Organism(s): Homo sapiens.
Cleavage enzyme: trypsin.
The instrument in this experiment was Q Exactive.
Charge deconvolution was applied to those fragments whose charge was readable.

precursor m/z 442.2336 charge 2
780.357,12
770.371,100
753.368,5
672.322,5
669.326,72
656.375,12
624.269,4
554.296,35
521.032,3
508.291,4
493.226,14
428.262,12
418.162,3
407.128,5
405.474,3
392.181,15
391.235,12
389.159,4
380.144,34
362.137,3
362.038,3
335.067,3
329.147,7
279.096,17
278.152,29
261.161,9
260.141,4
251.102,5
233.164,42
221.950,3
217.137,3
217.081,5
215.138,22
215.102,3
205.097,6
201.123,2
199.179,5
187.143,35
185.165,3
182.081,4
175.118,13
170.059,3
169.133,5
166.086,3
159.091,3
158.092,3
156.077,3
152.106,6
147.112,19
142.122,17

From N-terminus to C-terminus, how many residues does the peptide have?
A total of 7 residues.

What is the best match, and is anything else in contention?
LTDYLMK (high)

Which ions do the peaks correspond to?
147.11 [y1], 187.14 [a2], 215.14 [b2], 217.08 [int(TD)], 251.10 [int(DY-CO)], 260.14 [y2-H2O], 278.15 [y2], 279.10 [int(DY)], 380.14 [int(TDY)], 391.24 [y3], 392.18 [int(DYL)], 493.23 [b4], 554.30 [y4], 669.33 [y5], 770.37 [y6]

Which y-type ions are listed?
y1, y2, y3, y4, y5 and y6.

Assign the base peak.
m/z 770.371 is labelled y6, which refers to the last 6 residues (TDYLMK), charge 1+.

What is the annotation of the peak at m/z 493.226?
Peak at m/z 493.226, assigned b4: the first 4 residues (LTDY), charge 1+.

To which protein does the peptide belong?
Actin, cytoplasmic 2 (ACTG1, P63261), residues 185 to 191 (not unique: other genes encoding it, 9).